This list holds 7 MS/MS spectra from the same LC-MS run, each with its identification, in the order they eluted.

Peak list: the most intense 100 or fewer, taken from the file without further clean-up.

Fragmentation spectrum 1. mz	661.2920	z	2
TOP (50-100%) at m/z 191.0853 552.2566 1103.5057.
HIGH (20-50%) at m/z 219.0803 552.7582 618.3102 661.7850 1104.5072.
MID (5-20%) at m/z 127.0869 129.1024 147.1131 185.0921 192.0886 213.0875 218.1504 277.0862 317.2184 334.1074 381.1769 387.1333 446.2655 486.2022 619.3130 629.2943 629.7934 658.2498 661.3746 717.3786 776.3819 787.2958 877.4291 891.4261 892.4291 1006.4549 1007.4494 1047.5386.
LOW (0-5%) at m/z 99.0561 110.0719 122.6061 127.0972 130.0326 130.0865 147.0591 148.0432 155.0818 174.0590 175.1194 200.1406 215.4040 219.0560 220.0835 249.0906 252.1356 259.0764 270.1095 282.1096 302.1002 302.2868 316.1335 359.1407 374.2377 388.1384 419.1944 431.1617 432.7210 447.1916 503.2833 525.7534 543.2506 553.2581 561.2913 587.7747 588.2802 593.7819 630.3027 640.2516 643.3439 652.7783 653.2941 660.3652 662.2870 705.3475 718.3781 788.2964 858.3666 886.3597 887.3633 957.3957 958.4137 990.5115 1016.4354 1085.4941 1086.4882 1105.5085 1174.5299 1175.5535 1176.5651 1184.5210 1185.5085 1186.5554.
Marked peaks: 147.1131: y1+ +K, 218.1504: y2+ +A, 317.2184: y3+ +V, 446.2655: y4+ +E, 561.2913: y5+ +D, 618.3102: y6+ +G, 717.3786: y7+ +V, 891.4261: y8+ +C(pam), 1006.4549: y9+ +D, 1103.5057: y10+ +P, 552.2566: y10++, 587.7747: y11++ +A, 219.0803: b2+ +M(ox)A, 316.1335: b3+ +P, 431.1617: b4+ +D, 129.1024: y1-H2O+, 130.0865: y1-NH3+, 200.1406: y2-H2O+, 1085.4941: y10-H2O+, 543.2506: y10-H2O++, 155.0818: b2-CH4SO+, 252.1356: b3-CH4SO+, 191.0853: a2+, 629.2943: parent-CH4SO++, 652.7783: parent-NH3++, 185.0921: internal-PD-CO, 213.0875: internal-PD, 302.1002: internal-GDE, 387.1333: internal-PDC(pam), 486.2022: internal-PDC(pam)V, 658.2498: internal-PDC(pam)VGD, 192.0886: a2+ iso1, 220.0835: b2+ iso1, 388.1384: internal-PDC(pam) iso1, 552.7582: y10++ iso1, 553.2581: y10++ iso2, 588.2802: y11++ iso1, 619.3130: y6+ iso1, 629.7934: parent-CH4SO++ iso1, 718.3781: y7+ iso1, 892.4291: y8+ iso1, 1007.4494: y9+ iso1, 1086.4882: y10-H2O+ iso1, 1104.5072: y10+ iso1, 1105.5085: y10+ iso2
Peptide: M(ox)APDC(pam)VGDEVAK - 0.90
Modified residues: oxidation on M1 and propionamide on C5
Molecular formula: C53H88N14O21S2
Observed mass: 1320.569 Da

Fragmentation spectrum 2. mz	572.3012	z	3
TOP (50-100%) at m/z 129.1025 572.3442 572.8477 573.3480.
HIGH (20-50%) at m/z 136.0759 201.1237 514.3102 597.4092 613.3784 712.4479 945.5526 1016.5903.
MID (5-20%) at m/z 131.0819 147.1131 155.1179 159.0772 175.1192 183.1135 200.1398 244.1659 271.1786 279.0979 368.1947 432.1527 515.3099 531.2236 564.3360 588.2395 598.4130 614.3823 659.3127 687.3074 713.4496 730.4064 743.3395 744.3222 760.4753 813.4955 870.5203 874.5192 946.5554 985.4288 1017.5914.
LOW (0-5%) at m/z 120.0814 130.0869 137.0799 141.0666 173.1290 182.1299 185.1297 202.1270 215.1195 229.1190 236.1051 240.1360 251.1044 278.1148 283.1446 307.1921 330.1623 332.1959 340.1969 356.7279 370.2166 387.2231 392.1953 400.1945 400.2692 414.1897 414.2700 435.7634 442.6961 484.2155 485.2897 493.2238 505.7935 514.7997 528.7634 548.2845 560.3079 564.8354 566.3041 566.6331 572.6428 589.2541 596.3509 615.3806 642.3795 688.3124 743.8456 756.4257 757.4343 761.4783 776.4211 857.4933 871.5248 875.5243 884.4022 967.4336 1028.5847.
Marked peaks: 147.1131: y1+ +K, 244.1659: y2+ +P, 400.2692: y3+ +R, 514.3102: y4+ +N, 613.3784: y5+ +V, 307.1921: y5++, 712.4479: y6+ +V, 356.7279: y6++, 813.4955: y7+ +T, 870.5203: y8+ +G, 435.7634: y8++, 1028.5847: y10+ +GT, 514.7997: y10++, 564.3360: y11++ +V, 642.3795: y13++ +VG, 776.4211: y15++ +DH(ox), 279.0979: b2+ +YD, 432.1527: b3+ +H(ox), 531.2236: b4+ +V, 588.2395: b5+ +G, 687.3074: b6+ +V, 744.3222: b7+ +G, 129.1025: y1-H2O+, 130.0869: y1-NH3+, 596.3509: y5-NH3+, 505.7935: y10-H2O++, 414.1897: b8-H2O++, 884.4022: b9-H2O+, 442.6961: b9-H2O++, 985.4288: b10-H2O+, 493.2238: b10-H2O++, 251.1044: a2+, 659.3127: a6+, 566.3041: parent-H2O+++, 566.6331: parent-NH3+++, 131.0819: internal-GT-CO, 141.0666: internal-GT-H2O, 159.0772: internal-GT, 173.1290: internal-TV-CO, 183.1135: internal-TV-H2O, 201.1237: internal-TV, 136.0759: Y immonium, 137.0799: Y immonium iso1, 202.1270: internal-TV iso1, 515.3099: y4+ iso1, 564.8354: y11++ iso1, 614.3823: y5+ iso1, 615.3806: y5+ iso2, 688.3124: b6+ iso1, 713.4496: y6+ iso1, 871.5248: y8+ iso1
Peptide: YDH(ox)VGVGTGTVVNRPK - 0.90
Modified residues: oxidation on H3
Molecular formula: C74H119N23O24
Observed mass: 1713.882 Da

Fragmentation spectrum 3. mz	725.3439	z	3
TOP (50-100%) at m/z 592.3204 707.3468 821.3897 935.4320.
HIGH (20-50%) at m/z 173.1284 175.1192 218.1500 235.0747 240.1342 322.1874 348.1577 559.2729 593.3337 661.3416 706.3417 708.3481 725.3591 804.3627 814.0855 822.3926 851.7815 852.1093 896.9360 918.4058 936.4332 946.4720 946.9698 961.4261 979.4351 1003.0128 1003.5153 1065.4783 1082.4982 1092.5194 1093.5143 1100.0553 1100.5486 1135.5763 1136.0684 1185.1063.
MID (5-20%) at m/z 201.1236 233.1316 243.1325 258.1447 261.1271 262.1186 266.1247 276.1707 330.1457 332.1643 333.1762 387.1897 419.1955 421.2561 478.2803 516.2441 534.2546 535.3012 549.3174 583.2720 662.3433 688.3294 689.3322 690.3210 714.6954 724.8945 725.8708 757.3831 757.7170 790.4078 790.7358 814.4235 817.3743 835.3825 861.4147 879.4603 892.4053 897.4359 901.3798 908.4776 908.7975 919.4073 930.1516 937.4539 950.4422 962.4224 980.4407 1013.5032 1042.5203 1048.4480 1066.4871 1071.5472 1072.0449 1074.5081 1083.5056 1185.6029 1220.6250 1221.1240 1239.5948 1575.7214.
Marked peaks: 175.1192: y1+ +R, 322.1874: y2+ +F, 421.2561: y3+ +V, 535.3012: y4+ +N, 592.3204: y5+ +G, 707.3468: y6+ +N(deam), 821.3897: y7+ +N, 935.4320: y8+ +N, 1082.4982: y9+ +F, 258.1447: b3+ +GSI, 387.1897: b4+ +E, 534.2546: b5+ +F, 892.4053: b8+ +KDD, 979.4351: b9+ +S, 1092.5194: b10+ +L, 1239.5948: b11+ +F, 690.3210: y6-NH3+, 804.3627: y7-NH3+, 918.4058: y8-NH3+, 1065.4783: y9-NH3+, 240.1342: b3-H2O+, 516.2441: b5-H2O+, 961.4261: b9-H2O+, 1074.5081: b10-H2O+, 173.1284: internal-SI-CO, 201.1236: internal-SI, 243.1325: internal-IE, 262.1186: internal-FN, 276.1707: internal-FK, 708.3481: y6+ iso1, 822.3926: y7+ iso1, 919.4073: y8-NH3+ iso1, 936.4332: y8+ iso1, 962.4224: b9-H2O+ iso1, 980.4407: b9+ iso1, 1066.4871: y9-NH3+ iso1, 1083.5056: y9+ iso1, 1093.5143: b10+ iso1
Peptide: GSIEFKDDSLFNNN(deam)GNVFR - 0.99
Modified residues: deamidation on N14
Molecular formula: C95H140N26O33
Observed mass: 2173.010 Da

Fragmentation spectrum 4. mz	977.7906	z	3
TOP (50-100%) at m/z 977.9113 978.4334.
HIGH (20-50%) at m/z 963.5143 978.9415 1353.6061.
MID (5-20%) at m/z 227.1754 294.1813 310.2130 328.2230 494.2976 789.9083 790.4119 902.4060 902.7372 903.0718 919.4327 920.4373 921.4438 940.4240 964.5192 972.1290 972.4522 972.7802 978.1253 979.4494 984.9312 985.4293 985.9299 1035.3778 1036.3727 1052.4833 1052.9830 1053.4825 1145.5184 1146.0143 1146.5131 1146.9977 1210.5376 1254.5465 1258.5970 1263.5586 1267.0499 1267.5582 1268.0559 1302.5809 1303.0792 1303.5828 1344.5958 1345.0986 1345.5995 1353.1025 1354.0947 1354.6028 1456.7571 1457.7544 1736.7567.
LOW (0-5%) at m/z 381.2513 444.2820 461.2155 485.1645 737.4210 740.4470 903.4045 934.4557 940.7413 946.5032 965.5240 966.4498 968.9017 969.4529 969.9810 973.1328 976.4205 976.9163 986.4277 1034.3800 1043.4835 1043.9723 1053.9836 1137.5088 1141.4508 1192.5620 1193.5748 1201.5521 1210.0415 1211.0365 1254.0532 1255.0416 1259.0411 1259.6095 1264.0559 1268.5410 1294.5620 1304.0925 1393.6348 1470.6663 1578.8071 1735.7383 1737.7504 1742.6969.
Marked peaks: 294.1813: y2+ +FK, 494.2976: y4+ +SI, 737.4210: y7+ +GSV, 963.5143: y9+ +PE, 1192.5620: y11+ +ND, 1145.5184: y21++, 1210.0415: y22++ +E, 1267.0499: y23++ +N, 1302.5809: y24++ +A, 1353.1025: y25++ +T, 902.4060: y25+++, 227.1754: b2+ +IL, 328.2230: b3+ +T, 946.5032: y9-NH3+, 919.4327: y17-H2O++, 1344.5958: y25-NH3++, 310.2130: b3-H2O+, 381.2513: b4-H2O+, 972.1290: parent-NH3+++, 902.7372: y25+++ iso1, 903.0718: y25+++ iso2, 903.4045: y25+++ iso3, 964.5192: y9+ iso1, 965.5240: y9+ iso2, 1146.0143: y21++ iso1, 1146.5131: y21++ iso2, 1193.5748: y11+ iso1, 1210.5376: y22++ iso1, 1211.0365: y22++ iso2, 1267.5582: y23++ iso1, 1268.0559: y23++ iso2, 1303.0792: y24++ iso1, 1303.5828: y24++ iso2, 1304.0925: y24++ iso3, 1345.0986: y25-NH3++ iso1, 1345.5995: y25-NH3++ iso2, 1353.6061: y25++ iso1
Peptide: ILTANEGEPLNYVSAENDPEGSVSIFK plus a calcium ion in place of two protons (+37.947 Da), site not determined - 0.90
Observed mass: 2930.350 Da

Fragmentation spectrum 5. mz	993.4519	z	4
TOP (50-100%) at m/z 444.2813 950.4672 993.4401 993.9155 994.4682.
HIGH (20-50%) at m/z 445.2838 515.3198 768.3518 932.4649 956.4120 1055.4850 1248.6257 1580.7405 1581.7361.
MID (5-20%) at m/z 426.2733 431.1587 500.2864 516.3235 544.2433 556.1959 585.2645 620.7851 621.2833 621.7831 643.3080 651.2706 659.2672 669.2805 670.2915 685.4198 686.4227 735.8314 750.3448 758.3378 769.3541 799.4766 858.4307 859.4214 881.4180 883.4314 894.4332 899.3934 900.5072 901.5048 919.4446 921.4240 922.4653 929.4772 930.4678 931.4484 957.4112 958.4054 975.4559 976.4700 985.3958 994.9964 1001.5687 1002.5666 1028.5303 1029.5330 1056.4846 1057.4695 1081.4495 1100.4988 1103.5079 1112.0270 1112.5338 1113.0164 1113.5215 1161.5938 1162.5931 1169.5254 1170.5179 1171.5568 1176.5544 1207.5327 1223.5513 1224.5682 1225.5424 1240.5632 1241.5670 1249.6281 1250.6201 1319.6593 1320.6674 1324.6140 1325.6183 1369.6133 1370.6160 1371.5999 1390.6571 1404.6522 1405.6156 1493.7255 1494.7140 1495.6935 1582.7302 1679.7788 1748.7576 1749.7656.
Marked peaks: 444.2813: y4+, 515.3198: y5+ +A, 685.4198: y7+ +GL, 799.4766: y8+ +N, 900.5072: y9+ +T, 1001.5687: y10+ +T, 1161.5938: y11+ +C(cam), 1248.6257: y12+ +S, 1319.6593: y13+ +A, 1493.7255: y14+ +C(pam), 1580.7405: y15+ +S, 1112.0270: y21++, 556.1959: b5+, 669.2805: b6+ +I, 768.3518: b7+ +V, 899.3934: b8+ +M, 956.4120: b9+ +G, 1055.4850: b10+ +V, 1169.5254: b11+ +N, 585.2645: b11++, 1240.5632: b12+ +A, 620.7851: b12++, 1369.6133: b13+ +E, 735.8314: b14++ +T, 1748.7576: b16+ +YD, 1405.6156: b26++, 426.2733: y4-H2O+, 1103.5079: y21-NH3++, 651.2706: b6-H2O+, 750.3448: b7-H2O+, 1223.5513: b12-NH3+, 1081.4495: b20-NH3++, 431.1587: internal-DPSM, 544.2433: internal-PSMDL, 643.3080: internal-PSMDLV, 445.2838: y4+ iso1, 516.3235: y5+ iso1, 621.2833: b12++ iso1, 621.7831: b12++ iso2, 686.4227: y7+ iso1, 769.3541: b7+ iso1, 901.5048: y9+ iso1, 957.4112: b9+ iso1, 1002.5666: y10+ iso1, 1056.4846: b10+ iso1, 1112.5338: y21++ iso1, 1162.5931: y11+ iso1, 1241.5670: b12+ iso1, 1249.6281: y12+ iso1, 1320.6674: y13+ iso1, 1370.6160: b13+ iso1, 1581.7361: y15+ iso1, 1582.7302: y15+ iso2, 1749.7656: b16+ iso1
Peptide: DDSHTIVMGVNAETYDPSMDLVSC(pam)ASC(cam)TTNGLAPTVK - 0.90
Modified residues: propionamide on C24 and carbamidomethylation on C27
Molecular formula: C164H264N44O62S4
Observed mass: 3969.778 Da

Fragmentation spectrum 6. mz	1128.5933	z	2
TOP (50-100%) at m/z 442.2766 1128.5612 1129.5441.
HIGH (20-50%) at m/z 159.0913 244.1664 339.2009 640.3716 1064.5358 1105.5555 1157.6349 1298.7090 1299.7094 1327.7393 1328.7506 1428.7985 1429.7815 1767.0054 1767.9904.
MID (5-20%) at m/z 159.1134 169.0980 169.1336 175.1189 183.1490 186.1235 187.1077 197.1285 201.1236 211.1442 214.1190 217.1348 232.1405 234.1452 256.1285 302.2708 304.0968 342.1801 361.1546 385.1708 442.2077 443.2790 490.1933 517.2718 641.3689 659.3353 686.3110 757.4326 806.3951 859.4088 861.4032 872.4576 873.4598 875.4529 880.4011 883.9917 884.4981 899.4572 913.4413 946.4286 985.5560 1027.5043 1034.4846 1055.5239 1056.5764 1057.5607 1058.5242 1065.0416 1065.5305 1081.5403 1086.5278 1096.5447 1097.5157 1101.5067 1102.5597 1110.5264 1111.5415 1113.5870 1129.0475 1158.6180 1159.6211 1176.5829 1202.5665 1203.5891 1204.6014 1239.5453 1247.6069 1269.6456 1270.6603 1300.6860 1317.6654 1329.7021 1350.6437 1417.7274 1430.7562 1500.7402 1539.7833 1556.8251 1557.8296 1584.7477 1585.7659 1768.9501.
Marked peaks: 175.1189: y1+ +R, 232.1405: y2+ +G, 442.2766: y4+ +PI, 757.4326: y7+ +AMI, 872.4576: y8+ +D, 985.5560: y9+ +I, 1056.5764: y10+ +A, 1157.6349: y11+ +T, 1327.7393: y13+ +GI, 1428.7985: y14+ +T, 1556.8251: y15+ +Q, 1767.0054: y17+ +PL, 883.9917: y17++, 187.1077: b2+ +SV, 361.1546: b3+ +C(pam), 490.1933: b4+ +E, 169.0980: b2-H2O+, 1081.5403: b10-H2O+, 159.1134: a2+, 339.2009: internal-PLQ, 443.2790: y4+ iso1, 873.4598: y8+ iso1, 884.4981: y17++ iso1, 1328.7506: y13+ iso1, 1557.8296: y15+ iso1
Peptide: SVC(pam)EPLQTGITAIDAMIPIGR - 0.90
Modified residues: propionamide on C3
Molecular formula: C97H166N26O31S2
Observed mass: 2255.172 Da

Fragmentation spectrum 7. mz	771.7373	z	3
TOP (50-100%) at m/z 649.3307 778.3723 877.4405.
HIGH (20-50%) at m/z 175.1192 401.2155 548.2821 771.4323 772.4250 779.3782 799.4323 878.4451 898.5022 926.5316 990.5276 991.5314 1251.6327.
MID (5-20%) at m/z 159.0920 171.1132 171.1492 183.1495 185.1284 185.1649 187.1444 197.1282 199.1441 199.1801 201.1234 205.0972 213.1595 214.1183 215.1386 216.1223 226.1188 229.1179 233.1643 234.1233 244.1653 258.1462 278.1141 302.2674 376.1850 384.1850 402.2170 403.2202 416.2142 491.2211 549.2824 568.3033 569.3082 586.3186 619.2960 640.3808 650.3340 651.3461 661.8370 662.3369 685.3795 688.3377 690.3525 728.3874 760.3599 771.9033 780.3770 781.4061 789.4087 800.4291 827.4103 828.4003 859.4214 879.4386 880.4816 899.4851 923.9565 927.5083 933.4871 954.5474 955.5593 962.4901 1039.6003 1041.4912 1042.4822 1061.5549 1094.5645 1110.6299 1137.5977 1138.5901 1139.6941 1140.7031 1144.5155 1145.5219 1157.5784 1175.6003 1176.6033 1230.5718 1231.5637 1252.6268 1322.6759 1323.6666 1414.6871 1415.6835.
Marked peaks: 175.1192: y1+ +R, 401.2155: y3+ +PE, 548.2821: y4+ +F, 649.3307: y5+ +T, 778.3723: y6+ +E, 877.4405: y7+ +V, 990.5276: y8+ +L, 1137.5977: y9+ +F, 1251.6327: y10+ +N, 1414.6871: y11+ +Y, 171.1132: b2+ +VA, 258.1462: b3+ +S, 416.2142: b5+ +GT, 586.3186: b7+ +GL, 685.3795: b8+ +V, 799.4323: b9+ +N, 898.5022: b10+ +V, 1061.5549: b11+ +Y, 1175.6003: b12+ +N, 1322.6759: b13+ +F, 384.1850: y3-NH3+, 760.3599: y6-H2O+, 859.4214: y7-H2O+, 568.3033: b7-H2O+, 880.4816: b10-H2O+, 771.4323: a9+, 185.1649: internal-LV-CO, 201.1234: internal-VE-CO, 213.1595: internal-LV, 214.1183: internal-VN, 229.1179: internal-VE, 278.1141: internal-YN, 402.2170: y3+ iso1, 549.2824: y4+ iso1, 569.3082: b7-H2O+ iso1, 650.3340: y5+ iso1, 779.3782: y6+ iso1, 780.3770: y6+ iso2, 800.4291: b9+ iso1, 878.4451: y7+ iso1, 991.5314: y8+ iso1, 1176.6033: b12+ iso1, 1252.6268: y10+ iso1, 1415.6835: y11+ iso1
Peptide: VASGTGLVNVYNFLVETFPER picked at isotope +1 - 0.99
Modified residues: none
Molecular formula: C106H162N26O32
Observed mass: 2312.190 Da (M+1 peak)

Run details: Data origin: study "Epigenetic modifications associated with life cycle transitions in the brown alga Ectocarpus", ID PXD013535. Species: Ectocarpus siliculosus. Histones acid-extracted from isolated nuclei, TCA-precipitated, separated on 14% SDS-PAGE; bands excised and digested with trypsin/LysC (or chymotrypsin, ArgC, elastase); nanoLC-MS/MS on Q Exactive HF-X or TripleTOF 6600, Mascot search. Recorded for this sample: strain: Ec32; material: histones from isolated nuclei; extract: acid-extracted histones, SDS-PAGE gel band, protease digest. The digestion used trypsin. Instrument used: Q Exactive HF-X. Fragmentation used: HCD.